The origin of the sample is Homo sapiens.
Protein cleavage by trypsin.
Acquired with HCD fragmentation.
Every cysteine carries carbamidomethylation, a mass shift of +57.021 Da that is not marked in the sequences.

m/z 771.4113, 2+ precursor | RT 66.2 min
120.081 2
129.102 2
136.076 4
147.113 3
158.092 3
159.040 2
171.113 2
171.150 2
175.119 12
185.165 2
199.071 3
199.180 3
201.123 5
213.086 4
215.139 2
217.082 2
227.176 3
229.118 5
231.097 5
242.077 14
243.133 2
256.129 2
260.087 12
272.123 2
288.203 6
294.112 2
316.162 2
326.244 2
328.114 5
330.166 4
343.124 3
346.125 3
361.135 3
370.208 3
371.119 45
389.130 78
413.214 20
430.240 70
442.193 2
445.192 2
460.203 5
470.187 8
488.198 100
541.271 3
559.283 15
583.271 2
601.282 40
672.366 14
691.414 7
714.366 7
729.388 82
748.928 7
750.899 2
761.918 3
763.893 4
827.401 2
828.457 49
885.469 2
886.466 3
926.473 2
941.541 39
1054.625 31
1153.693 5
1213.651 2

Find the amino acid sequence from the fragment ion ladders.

The neutral mass of the precursor (m/z 771.4113, 2+) is 1540.808 Da.

y ions: C-terminus first, starting mass water plus a proton (19.018):
y1 175.119: +156.101 = R
y? 430.240: +255.121 = a stretch that the mass alone does not identify
y? 559.283: +129.043 = E
y? 672.366: +113.083 = L/I
y? 729.388: +57.022 = G
y? 828.457: +99.069 = V
y? 941.541: +113.084 = L/I
y? 1054.625: +113.084 = L/I
y? 1153.693: +99.068 = V
Step from the final y ion to the whole peptide (MH+): 388.12 = a stretch that the mass alone does not identify

b ions in order from the N-terminus, measured from a proton (1.007):
b1 159.040: +158.033 = D with the terminal +43.01
b2 260.087: +101.047 = T
b3 389.130: +129.043 = E
b4 488.198: +99.068 = V
b5 601.282: +113.084 = L/I
b6 714.366: +113.084 = L/I

Reading, N- to C-terminus: (carb)-DTEVLLVGLE<gap 255.121>R (unresolved stretches are given as masses). Read L as L or I.

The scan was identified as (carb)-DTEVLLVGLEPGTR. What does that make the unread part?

255.121 Da is PGT, whose residues add up to 255.122.
Peptide mass: 1540.810 Da (calculated).

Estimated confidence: very high, 99%
Fragment assignments: y1-NH3 (158.092); b1 (159.040); internal-GL (171.113); y1 (175.119); internal-LL-CO (199.180); internal-EV-CO (201.123); internal-TE-H2O (213.086); internal-LE-CO (215.139); internal-LL (227.176); internal-EV (229.118); internal-TE (231.097); b2-H2O (242.077); internal-LE (243.133); internal-PGT (256.129); b2 (260.087); y3-NH3 (316.162); internal-VLL (326.244); internal-TEV (330.166); a3 (361.135); b3-H2O (371.119); b3 (389.130); y4-NH3 (413.214); y4 (430.240); a4 (460.203); b4-H2O (470.187); b4 (488.198); y5-H2O (541.271); y5 (559.283); b5-H2O (583.271); b5 (601.282); y6 (672.366); b6 (714.366); y7 (729.388); y8 (828.457); y9 (941.541); y10 (1054.625); y11 (1153.693)